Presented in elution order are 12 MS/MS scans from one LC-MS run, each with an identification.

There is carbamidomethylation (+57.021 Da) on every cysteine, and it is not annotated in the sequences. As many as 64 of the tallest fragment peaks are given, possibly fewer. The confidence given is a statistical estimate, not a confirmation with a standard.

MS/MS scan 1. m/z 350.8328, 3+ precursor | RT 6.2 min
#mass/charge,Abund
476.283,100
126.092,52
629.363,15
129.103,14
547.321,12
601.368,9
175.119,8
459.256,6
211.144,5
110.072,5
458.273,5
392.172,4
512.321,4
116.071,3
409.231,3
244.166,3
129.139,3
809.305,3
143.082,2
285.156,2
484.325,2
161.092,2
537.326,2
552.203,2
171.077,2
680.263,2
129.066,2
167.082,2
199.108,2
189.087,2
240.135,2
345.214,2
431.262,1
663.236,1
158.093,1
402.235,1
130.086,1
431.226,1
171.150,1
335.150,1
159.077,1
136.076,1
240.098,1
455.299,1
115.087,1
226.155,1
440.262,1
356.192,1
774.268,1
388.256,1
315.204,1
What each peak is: y1 +R 175.119, y2 +C 335.150, y3 +G 392.172, y4 +C 552.203, y5 +Q 680.263, y6 +E 809.305, y1-NH3 158.093, y5-NH3 663.236
Peptide matches: {"LKEQCGCR": 0.90}
Modifications: only the fixed ones
Formula: C40H71N15O14S2
Intensity explained: 8%
Source protein: UDP-glucose 4-epimerase (Gale, Q8R059)
Protein's organism: Mus musculus

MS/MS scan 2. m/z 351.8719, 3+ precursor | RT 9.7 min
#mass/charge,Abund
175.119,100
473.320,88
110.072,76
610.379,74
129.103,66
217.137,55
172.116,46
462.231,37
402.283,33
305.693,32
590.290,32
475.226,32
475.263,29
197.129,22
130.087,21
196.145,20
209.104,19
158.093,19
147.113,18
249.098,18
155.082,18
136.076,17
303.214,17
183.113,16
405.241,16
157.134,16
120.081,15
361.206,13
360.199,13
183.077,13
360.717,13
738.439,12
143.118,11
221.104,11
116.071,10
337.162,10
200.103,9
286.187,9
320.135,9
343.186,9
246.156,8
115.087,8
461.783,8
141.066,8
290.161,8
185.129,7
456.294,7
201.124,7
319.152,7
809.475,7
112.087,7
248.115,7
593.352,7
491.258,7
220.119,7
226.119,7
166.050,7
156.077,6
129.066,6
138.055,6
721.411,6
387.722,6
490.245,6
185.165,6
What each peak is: y1 +R 175.119, y2 +K 303.214, y3 +V 402.283, y4 +A 473.320, y5 +H 610.379, y5^2 305.693, y6 +Q 738.439, y7 +A 809.475, y7^2 405.241, y8^2 +L 461.783, y1-NH3 158.093, y2-NH3 286.187, y4-NH3 456.294, y5-NH3 593.352, y6-NH3 721.411, y6-NH3^2 361.206, a2 217.137, internal-LA-CO 157.134, internal-LA 185.129, internal-AQ 200.103, internal-HA 209.104, internal-AQH 337.162, imm. H 110.072, imm. R-NH3 112.087
Peptide matches: {"MLAQHAVKR": 0.99}
Modifications: none
Formula: C45H80N16O11S
Intensity explained: 51%
Source protein: Dolichyl-diphosphooligosaccharide--protein glycosyltransferase subunit 2 (Rpn2, Q9DBG6)
Protein's organism: Mus musculus

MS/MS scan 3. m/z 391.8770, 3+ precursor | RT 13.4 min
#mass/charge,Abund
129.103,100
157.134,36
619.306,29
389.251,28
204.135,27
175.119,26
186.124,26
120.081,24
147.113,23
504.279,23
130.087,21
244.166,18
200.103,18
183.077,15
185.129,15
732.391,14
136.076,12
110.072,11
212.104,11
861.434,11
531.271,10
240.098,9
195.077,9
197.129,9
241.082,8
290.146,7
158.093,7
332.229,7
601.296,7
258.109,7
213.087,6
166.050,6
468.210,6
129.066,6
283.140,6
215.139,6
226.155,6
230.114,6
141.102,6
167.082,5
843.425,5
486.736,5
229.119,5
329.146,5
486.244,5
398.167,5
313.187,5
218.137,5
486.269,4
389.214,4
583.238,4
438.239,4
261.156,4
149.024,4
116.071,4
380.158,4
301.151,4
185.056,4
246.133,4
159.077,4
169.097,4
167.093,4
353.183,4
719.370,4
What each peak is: y1 +K 147.113, y2 +G 204.135, y3 +K 332.229, y4 +G 389.251, y5 +D 504.279, y6 +D 619.306, y7 +L 732.391, y8 +E 861.434, b2 +LA 185.129, b3 +Q 313.187, y1-H2O 129.103, y1-NH3 130.087, y2-H2O 186.124, y5-H2O 486.269, y6-H2O 601.296, y6-H2O^2 301.151, y8-H2O 843.425, y9-H2O^2 486.244, y9-NH3^2 486.736, a2 157.134, internal-AQE 329.146
Peptide matches: {"LAQELDDGKGK": 0.99}
Modifications: none
Formula: C49H84N14O19
Intensity explained: 55%
Source protein: Phosphoacetylglucosamine mutase (Pgm3, Q9CYR6)
Protein's organism: Mus musculus

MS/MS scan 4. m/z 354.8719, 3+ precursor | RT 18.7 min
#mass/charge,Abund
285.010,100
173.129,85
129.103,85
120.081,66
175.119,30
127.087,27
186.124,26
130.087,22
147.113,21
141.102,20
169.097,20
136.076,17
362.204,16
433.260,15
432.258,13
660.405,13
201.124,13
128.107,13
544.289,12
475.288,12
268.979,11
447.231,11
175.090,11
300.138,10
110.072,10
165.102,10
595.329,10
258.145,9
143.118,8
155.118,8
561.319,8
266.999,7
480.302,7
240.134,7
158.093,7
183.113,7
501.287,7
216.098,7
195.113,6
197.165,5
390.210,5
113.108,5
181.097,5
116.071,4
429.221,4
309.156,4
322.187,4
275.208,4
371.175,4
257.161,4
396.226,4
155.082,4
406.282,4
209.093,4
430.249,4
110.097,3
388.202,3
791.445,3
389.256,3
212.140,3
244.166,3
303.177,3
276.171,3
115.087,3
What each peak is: y1 +R 175.119, y7 791.445, y7^2 396.226, b2 +SL 201.124, y1-NH3 158.093, b2-H2O 183.113, a2 173.129, a3 244.166
Peptide matches: {"SLAGVSLM(ox)LR": 0.85, "SLKADIM(ox)LR": 0.05}
Modifications: oxidation on M8
Formula: C45H83N13O14S
Intensity explained: 17%
Source protein: Bromodomain PHD finger transcription factor (Bptf, A2A654)
Protein's organism: Mus musculus

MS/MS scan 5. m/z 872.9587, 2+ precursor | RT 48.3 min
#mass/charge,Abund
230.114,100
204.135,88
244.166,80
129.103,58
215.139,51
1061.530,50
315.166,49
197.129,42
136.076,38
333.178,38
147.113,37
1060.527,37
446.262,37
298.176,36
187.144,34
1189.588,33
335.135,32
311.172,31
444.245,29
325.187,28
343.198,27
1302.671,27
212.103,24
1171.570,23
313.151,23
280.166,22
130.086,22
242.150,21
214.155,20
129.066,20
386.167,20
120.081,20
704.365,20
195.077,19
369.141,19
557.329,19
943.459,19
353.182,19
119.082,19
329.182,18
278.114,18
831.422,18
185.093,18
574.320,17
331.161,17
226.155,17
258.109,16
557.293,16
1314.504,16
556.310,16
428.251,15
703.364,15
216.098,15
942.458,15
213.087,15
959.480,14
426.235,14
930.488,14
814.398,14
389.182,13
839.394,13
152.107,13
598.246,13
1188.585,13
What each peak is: y1 +K 147.113, y2 +G 204.135, y3 +E 333.178, y4 +L 446.262, y5 +Q 574.320, y6 +E 703.364, y7 +Q 831.422, y8 +Q 959.480, y9 +T 1060.527, y10 +Q 1188.585, b2 +LT 215.139, b4 +TQ 444.245, b5 +L 557.329, y1-H2O 129.103, y1-NH3 130.086, y3-H2O 315.166, y4-H2O 428.251, y5-H2O 556.310, y5-NH3 557.293, y7-NH3 814.398, y8-NH3 942.458, y10-NH3 1171.570, b2-H2O 197.129, b3-H2O 298.176, b4-H2O 426.235, a2 187.144, internal-TQ-H2O 212.103, internal-QL-CO 214.155, internal-TQ 230.114, internal-QL 242.150, internal-QE 258.109, internal-TTQ-H2O 313.151, internal-TQL-H2O 325.187, internal-TTQ 331.161, internal-TQL 343.198, internal-QQE 386.167
Peptide matches: {"LTTQLQTQQEQLEGK": 0.99}
Modifications: none
Formula: C73H125N21O28
Intensity explained: 62%
Source protein: Ciliary rootlet coiled-coil protein 2 (Crocc2, F6XLV1)
Protein's organism: Mus musculus

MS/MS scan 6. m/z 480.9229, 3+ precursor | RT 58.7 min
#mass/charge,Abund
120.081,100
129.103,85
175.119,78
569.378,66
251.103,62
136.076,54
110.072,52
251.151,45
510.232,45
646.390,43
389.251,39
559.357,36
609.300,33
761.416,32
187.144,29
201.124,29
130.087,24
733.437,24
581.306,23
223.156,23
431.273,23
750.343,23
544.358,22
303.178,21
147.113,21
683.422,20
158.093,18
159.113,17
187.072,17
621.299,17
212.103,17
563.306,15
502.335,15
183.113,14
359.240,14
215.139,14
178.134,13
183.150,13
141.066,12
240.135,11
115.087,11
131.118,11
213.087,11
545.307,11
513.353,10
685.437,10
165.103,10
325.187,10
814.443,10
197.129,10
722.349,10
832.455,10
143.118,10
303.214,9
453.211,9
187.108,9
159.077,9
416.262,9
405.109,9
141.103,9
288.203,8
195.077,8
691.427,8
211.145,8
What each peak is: y1 +R 175.119, y2 +L 288.203, y3 +T 389.251, y4 +L 502.335, y5 +G 559.357, y6 +S 646.390, y7 +D 761.416, y8 +A 832.455, b2 +HL 251.151, b4 +SD 453.211, b5 +G 510.232, b6 +V 609.300, y1-NH3 158.093, y8-H2O 814.443, a2 223.156, a6 581.306, imm. H 110.072
Peptide matches: {"HLSDGVADSGLTLR": 0.99}
Modifications: none
Formula: C60H101N19O22
Intensity explained: 35%
Source protein: Mitochondrial Rho GTPase 1 (Rhot1, Q8BG51)
Protein's organism: Mus musculus

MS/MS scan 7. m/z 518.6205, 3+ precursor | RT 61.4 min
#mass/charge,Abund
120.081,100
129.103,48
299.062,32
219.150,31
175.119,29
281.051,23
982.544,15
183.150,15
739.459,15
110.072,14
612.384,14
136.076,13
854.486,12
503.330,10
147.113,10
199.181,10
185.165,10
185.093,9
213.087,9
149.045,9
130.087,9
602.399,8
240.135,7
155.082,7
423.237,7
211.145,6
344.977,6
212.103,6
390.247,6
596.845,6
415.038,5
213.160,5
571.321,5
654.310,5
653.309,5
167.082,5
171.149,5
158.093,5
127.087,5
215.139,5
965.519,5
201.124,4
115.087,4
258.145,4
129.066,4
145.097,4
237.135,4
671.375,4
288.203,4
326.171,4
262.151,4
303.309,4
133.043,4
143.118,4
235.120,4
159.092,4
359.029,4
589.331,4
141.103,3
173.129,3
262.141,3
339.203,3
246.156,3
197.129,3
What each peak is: y1 +R 175.119, y3 +SK 390.247, y4 +L 503.330, y5 +V 602.399, y6 +H 739.459, y7 +D 854.486, y8 +Q 982.544, y10^2 +PI 596.845, y1-NH3 158.093, y8-NH3 965.519, a2 219.150, internal-DPI 326.171, internal-PIQ 339.203, imm. H 110.072, imm. F 120.081
Peptide matches: {"FVDPIQDHVLSKR": 0.99}
Modifications: none
Formula: C70H112N20O20
Intensity explained: 41%
Source protein: Afadin (Afdn, Q9QZQ1)
Protein's organism: Mus musculus

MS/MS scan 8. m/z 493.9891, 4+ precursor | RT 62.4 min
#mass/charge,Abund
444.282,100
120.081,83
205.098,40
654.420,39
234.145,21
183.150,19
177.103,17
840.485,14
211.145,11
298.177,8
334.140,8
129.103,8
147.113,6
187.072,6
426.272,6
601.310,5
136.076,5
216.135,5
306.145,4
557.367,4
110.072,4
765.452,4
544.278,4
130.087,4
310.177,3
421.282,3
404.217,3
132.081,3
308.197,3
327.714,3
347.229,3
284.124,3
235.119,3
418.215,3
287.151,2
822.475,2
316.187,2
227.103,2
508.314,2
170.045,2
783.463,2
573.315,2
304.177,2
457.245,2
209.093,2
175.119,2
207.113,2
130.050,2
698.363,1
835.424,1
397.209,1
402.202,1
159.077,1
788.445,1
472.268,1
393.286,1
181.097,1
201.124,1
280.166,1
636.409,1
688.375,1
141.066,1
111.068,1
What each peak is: y1 +K 147.113, y2 +Y 310.177, y3 +F 457.245, y4 +S 544.278, b2 +FR 304.177, b4 +PA 472.268, b5 +E 601.310, b6 +P 698.363, b7 +H 835.424, b7^2 418.215, y1-H2O 129.103, y1-NH3 130.087, b2-NH3 287.151, a5 573.315, imm. H 110.072, imm. F 120.081, imm. Y 136.076
Peptide matches: {"FRPAEPHFTSDGSSFYK": 0.99}
Modifications: none
Formula: C91H125N23O27
Intensity explained: 27%
Source protein: Dipeptidyl peptidase 4 (Dpp4, P28843)
Protein's organism: Mus musculus

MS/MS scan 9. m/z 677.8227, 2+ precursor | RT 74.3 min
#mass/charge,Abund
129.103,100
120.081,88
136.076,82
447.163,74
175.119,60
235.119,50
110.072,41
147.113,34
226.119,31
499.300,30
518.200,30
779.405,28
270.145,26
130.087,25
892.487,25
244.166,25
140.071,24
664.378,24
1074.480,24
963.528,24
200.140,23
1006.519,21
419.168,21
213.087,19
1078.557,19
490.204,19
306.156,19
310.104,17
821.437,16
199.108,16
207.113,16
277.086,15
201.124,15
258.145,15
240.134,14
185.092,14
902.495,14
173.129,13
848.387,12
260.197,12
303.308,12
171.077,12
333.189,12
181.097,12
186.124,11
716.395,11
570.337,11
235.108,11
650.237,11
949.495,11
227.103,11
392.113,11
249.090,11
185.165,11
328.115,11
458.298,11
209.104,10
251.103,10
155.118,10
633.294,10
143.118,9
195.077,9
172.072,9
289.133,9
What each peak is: y1 +R 175.119, y5 664.378, y6 +D 779.405, y7 +L 892.487, y8 +A 963.528, y9 +D 1078.557, b2 +M(ox)E 277.086, b3 +D 392.113, b2-CH4SO 213.087, b3-CH4SO 328.115, a2 249.090, imm. Y 136.076
Peptide matches: {"M(ox)EDALDNYVIR": 0.99}
Modifications: oxidation on M1
Formula: C57H91N15O21S
Intensity explained: 23%
Source protein: Propionyl-CoA carboxylase alpha chain, mitochondrial (Pcca, Q91ZA3)
Protein's organism: Mus musculus

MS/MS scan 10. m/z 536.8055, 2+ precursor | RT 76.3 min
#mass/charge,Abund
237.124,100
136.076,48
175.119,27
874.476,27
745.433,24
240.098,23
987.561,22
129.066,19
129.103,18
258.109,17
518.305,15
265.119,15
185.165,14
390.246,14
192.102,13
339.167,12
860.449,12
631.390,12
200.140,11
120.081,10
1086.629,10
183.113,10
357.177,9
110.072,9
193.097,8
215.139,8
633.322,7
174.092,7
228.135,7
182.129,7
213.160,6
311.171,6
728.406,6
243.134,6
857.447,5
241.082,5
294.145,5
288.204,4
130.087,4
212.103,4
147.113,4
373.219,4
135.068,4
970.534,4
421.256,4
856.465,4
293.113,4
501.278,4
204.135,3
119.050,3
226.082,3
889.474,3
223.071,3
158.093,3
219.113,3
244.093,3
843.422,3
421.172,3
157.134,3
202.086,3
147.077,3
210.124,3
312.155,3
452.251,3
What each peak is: y1 +R 175.119, y2 +L 288.204, y5 +SEE 633.322, y7 +NL 860.449, b2 +VL 213.160, y1-NH3 158.093, y7-NH3 843.422, a2 185.165
Peptide matches: {"VLNLSEELR": 0.90}
Modifications: none
Formula: C46H81N13O16
Intensity explained: 12%
Source protein: Disheveled-associated activator of morphogenesis 1 (Daam1, Q8BPM0)
Protein's organism: Mus musculus

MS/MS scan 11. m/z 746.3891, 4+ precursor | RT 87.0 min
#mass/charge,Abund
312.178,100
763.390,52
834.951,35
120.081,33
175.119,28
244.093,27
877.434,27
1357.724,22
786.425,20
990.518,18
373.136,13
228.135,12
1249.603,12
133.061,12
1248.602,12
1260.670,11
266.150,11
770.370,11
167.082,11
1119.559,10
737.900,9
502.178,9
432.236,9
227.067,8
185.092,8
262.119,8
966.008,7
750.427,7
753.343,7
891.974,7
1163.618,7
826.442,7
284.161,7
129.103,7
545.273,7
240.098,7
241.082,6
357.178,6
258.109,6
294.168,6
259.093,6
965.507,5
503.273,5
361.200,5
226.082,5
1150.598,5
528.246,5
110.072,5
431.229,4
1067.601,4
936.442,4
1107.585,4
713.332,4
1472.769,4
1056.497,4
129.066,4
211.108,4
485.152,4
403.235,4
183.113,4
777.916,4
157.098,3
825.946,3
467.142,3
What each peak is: y1 +R 175.119, y2 +H 312.178, y6 713.332, y10 1150.598, y13^2 +PAR 737.900, y14^2 +P 786.425, y15^2 +P 834.951, y16^2 +N 891.974, b2 +LN 228.135, b3 +E 357.178, b7 770.370, y2-H2O 294.168, y14-NH3^2 777.916, y15-H2O^2 825.946, y15-NH3^2 826.442, b2-NH3 211.108, b7-NH3 753.343, b9-H2O 936.442, internal-GV-CO 129.103, internal-GV 157.098, internal-PS-H2O 167.082, internal-PS 185.092, internal-EQ-H2O 240.098, internal-EQ 258.109, internal-FN 262.119, internal-PPA 266.150, internal-VPS 284.161, internal-PSVF 431.229, internal-PSVFN 545.273, imm. H 110.072, imm. F 120.081
Peptide matches: {"LNEQEGVPSVFNPPPARPLQVNTADHR": 0.90}
Modifications: none
Formula: C130H204N40O41
Intensity explained: 53%
Source protein: FAS-associated factor 2 (Faf2, Q3TDN2)
Protein's organism: Mus musculus
Likely co-fragmented peptide: DQEELNPYAAWR (2+), giving b2 244.093, y2 361.200, b3 373.136, y3 432.236, b4 502.178, y4 503.273, y6 763.390, y7 877.434, y8 990.518, y9 1119.559, y10 1248.602

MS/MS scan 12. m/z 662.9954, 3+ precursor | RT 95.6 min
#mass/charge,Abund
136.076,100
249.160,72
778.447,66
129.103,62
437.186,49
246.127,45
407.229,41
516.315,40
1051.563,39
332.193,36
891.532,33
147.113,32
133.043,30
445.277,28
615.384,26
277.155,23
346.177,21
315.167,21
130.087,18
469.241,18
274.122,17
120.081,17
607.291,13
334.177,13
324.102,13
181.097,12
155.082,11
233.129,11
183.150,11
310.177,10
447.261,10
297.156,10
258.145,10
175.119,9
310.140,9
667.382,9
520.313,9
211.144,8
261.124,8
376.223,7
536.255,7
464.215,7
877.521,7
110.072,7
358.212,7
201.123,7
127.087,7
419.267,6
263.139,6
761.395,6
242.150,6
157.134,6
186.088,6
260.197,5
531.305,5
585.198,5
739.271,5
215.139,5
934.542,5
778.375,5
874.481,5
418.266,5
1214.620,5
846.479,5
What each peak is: y1 +K 147.113, y2 +Y 310.177, y3 +P 407.229, y4 +L 520.313, y5 +F 667.382, y7 +PL 877.521, y8 +G 934.542, b3 +KGE 315.167, b5 +PG 469.241, b8 +PPD 778.375, y1-H2O 129.103, y1-NH3 130.087, b3-H2O 297.156, internal-PPD 310.140, internal-PLF 358.212, internal-PGPPD 464.215, internal-PPDCD 585.198, imm. F 120.081, imm. C(cam) 133.043, imm. Y 136.076
Peptide matches: {"KGEPGPPDCDGPLFLPYK": 0.99}
Modifications: only the fixed ones
Formula: C91H135N21O27S
Intensity explained: 36%
Source protein: Ribosome-binding protein 1 (Rrbp1, Q99PL5)
Protein's organism: Mus musculus

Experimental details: The material is from Mus musculus. Proteomic comparison of isolated lung alveolar type 2 cells from postnatal day 21 mice. Mice carry the surfactant protein C I73T knock-in mutation, with or without AT2-specific Emc3 deletion, and are compared with controls. The aim is to see how Emc3 loss changes the proteome altered by the mutation. The sample: strain: C57BL/6J; material: isolated lung alveolar type 2 cells; genotype: Sftpc I73T knock-in with Emc3 deletion in AT2 cells (I73T/CreERT;Emc3 flox/flox). Digestion protease: trypsin. Instrument: Q Exactive HF (fragmentation by HCD).